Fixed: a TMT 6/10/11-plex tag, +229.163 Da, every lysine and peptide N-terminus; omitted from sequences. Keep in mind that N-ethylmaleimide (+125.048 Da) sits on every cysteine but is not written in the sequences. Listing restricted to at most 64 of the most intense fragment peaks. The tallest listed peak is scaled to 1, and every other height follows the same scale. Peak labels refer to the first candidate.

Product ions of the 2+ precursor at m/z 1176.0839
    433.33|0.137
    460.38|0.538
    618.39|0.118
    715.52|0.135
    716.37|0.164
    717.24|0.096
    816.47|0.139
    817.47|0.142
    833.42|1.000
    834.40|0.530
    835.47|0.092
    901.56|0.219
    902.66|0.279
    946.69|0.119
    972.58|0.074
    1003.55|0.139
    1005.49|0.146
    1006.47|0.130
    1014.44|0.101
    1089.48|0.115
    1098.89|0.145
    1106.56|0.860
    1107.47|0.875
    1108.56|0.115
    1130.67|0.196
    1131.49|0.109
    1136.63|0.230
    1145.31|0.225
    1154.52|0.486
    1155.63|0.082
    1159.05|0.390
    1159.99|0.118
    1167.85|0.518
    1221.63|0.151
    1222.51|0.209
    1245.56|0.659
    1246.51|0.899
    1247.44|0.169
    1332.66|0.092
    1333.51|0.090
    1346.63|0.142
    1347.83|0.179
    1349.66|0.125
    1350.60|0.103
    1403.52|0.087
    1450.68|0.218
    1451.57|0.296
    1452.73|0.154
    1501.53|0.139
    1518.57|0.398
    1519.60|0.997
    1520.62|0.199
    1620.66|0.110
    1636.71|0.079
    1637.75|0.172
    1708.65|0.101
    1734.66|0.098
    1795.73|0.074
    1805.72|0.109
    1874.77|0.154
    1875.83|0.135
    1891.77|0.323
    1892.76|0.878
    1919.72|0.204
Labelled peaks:
ion	m/z
y_2	433.33
y_4	618.39
y_6	833.42
y_8	1005.49
y_9	1106.56
y_10	1221.63
y_11	1349.66
y_12	1450.68
y_13	1636.71
y_16	1891.77
y_16^2	946.69
b_2	460.38
b_6	901.56
b_8	1130.67
b_9	1245.56
b_10	1346.63
b_11	1403.52
b_12	1518.57
y_6-NH3	816.47
y_9-NH3	1089.48
y_11-NH3	1332.66
y_16-NH3	1874.77
b_12-NH3	1501.53
b_5 or y_5-NH3	715.52
y_6 13C	834.40
b_8 13C	1131.49
y_11-NH3 13C	1333.51
y_11 13C	1350.60
y_16-NH3 13C	1875.83
Likeliest peptide: TEPSAWTQDTGDTNANGK
Confidence: 99%
Mods: only the fixed ones
Formula: C93[13C]8H157N25[15N]2O37
Error: +3.8 ppm
Share of listed intensity explained: 44%
Cleavages seen: 11 of 17
Protein's organism: Mus musculus

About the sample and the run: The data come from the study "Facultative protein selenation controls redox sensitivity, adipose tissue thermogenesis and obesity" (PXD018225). The sample derives from Mus musculus. Peptides were generated by digestion with trypsin. Recorded with CID fragmentation (instrument: LTQ Orbitrap Velos). MS2 resolution: low (0.5 m/z tolerance).